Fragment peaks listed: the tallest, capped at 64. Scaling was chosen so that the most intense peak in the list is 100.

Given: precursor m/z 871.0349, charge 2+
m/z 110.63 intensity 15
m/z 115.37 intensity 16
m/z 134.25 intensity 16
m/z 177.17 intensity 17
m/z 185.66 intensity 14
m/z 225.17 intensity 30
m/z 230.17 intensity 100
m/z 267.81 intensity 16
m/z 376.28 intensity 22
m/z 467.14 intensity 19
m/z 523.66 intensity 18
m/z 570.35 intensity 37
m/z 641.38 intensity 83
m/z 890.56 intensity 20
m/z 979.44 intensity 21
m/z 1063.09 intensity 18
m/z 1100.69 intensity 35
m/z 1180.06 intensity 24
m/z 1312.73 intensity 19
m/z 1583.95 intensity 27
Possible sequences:
  (tmt)-PTAAAPIISSVQK(tmt) - 90%
Modified residues: a TMT 6/10/11-plex tag on the N-terminus and a TMT 6/10/11-plex tag on K13
Theoretical neutral mass: 1740.0551 Da
Error: +0.1 ppm
Matched intensity: 49%
Cleavages seen: 3 of 12
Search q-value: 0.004
Organism: Homo sapiens
Residues whose order the peaks leave open: P1-A4, P6-Q12
Fragment matches: 376.28: y1 +K(tmt) | 1100.69: y8 | 570.35: b4 | 641.38: b5 +A | 230.17: cleaved tag

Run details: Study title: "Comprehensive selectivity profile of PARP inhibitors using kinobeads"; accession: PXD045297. In terms of species, the sample is from Homo sapiens. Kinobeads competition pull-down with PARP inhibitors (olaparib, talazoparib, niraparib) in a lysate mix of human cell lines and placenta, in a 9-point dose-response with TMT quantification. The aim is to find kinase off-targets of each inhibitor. Lysate mix (HEK293, K-562, placenta, HepG2) incubated with kinobeads and inhibitor dose series (30 uM start, 5-fold dilution); TMT labelled, no offline fractionation, Orbitrap LC-MS/MS. Experimental condition: material: lysate mix of HEK293, K-562, HepG2 cells and placenta; method: kinobeads pull-down, TMT labelled. Protein cleavage by trypsin.